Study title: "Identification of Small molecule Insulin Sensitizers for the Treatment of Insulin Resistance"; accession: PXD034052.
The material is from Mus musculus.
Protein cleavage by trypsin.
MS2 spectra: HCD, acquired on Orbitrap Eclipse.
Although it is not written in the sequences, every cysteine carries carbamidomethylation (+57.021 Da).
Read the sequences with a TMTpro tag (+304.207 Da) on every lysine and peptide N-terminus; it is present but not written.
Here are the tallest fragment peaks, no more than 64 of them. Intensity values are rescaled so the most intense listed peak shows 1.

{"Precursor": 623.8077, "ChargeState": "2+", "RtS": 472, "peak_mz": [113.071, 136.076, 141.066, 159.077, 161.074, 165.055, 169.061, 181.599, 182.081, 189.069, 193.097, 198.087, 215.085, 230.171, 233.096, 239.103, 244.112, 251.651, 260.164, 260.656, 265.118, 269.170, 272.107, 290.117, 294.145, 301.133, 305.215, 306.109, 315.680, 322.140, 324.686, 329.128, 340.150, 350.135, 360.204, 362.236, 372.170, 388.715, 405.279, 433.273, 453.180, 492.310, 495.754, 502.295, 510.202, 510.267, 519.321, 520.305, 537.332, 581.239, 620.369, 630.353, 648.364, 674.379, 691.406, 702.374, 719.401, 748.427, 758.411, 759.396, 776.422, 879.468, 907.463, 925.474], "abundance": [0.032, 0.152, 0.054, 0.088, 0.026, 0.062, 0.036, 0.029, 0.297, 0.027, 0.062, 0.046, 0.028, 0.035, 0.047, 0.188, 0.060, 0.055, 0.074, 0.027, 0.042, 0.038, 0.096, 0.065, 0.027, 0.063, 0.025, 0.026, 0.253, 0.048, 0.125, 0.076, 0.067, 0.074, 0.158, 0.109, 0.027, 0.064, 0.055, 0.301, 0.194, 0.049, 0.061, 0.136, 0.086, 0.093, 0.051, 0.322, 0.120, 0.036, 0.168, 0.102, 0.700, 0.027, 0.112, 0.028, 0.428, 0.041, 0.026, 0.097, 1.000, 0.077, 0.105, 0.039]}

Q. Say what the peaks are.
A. 182.081 is y1 +Y, 239.103 is y2 +G, 340.150 is y3 +T, 362.236 is b1 +G, 433.273 is b2 +A, 520.305 is b3 +S, 648.364 is b4 +Q, 719.401 is b5 +A, 776.422 is b6 +G, 907.463 is b7 +M, 322.140 is y3-H2O, 453.180 is y4-H2O, 510.202 is y5-H2O, 581.239 is y6-H2O, 502.295 is b3-H2O, 630.353 is b4-H2O, 702.374 is b5-NH3, 758.411 is b6-H2O, 759.396 is b6-NH3, 405.279 is a2, 492.310 is a3, 620.369 is a4, 691.406 is a5, 748.427 is a6, 879.468 is a7, 141.066 is int AS-H2O, 159.077 is int AS, 161.074 is int GM-CO, 189.069 is int GM, 215.085 is int MT-H2O, 233.096 is int MT, 272.107 is int GMT-H2O, 290.117 is int GMT, 136.076 is Y immonium, 305.215 is whole tag

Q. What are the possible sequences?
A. GASQAGMTGY (firm)

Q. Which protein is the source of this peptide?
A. Transgelin-2 (Tagln2, Q9WVA4), residues 183 to 192 (other genes whose proteins hold it: 2).